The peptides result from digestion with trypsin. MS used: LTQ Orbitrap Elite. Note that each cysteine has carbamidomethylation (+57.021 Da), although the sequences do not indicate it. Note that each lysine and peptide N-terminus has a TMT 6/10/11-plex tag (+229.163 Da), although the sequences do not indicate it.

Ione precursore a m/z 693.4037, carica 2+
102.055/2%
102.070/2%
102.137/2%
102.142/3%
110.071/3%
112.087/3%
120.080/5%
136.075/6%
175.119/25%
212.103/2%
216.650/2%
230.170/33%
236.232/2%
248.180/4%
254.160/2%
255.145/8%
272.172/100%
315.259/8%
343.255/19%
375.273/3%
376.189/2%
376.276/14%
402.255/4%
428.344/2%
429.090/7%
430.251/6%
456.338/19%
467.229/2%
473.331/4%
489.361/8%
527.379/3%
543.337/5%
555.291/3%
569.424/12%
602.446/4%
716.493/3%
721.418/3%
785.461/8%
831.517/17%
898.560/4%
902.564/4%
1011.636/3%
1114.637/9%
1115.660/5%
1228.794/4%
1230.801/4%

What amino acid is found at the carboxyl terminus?
That is arginine (R).

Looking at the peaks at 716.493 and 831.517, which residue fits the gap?
The distance between the peaks is 115.024, which fits the residue mass of aspartate (D), 115.027.

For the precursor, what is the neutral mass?
1384.793 Da, from (m/z − 1.00728) × 2.

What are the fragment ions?
175.119 is y(1) +R, 272.172 is y(2) +P, 555.291 is y(5) +APD, 343.255 is b(1) +L, 456.338 is b(2) +L, 569.424 is b(3) +L, 716.493 is b(4) +F, 831.517 is b(5) +D, 902.564 is b(6) +A, 1114.637 is b(8) +PD, 254.160 is y(2)-H2O, 255.145 is y(2)-NH3, 467.229 is y(4)-NH3, 315.259 is a(1), 428.344 is a(2), 376.189 is LFD internal, 112.087 is immonium R-NH3, 120.080 is immonium F, 230.170 is tag ion

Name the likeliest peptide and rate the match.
{"LLLFDAPDPR": "confident"}

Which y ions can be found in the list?
y1, y2 and y5.

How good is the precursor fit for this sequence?
Since the calculated m/z is 693.4031, the error works out to +0.8 ppm.

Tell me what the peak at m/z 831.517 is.
The signal at m/z 831.517 corresponds to b(5), namely the first 5 residues (LLLFD), charge 1+.

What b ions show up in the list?
b1, b2, b3, b4, b5, b6 and b8.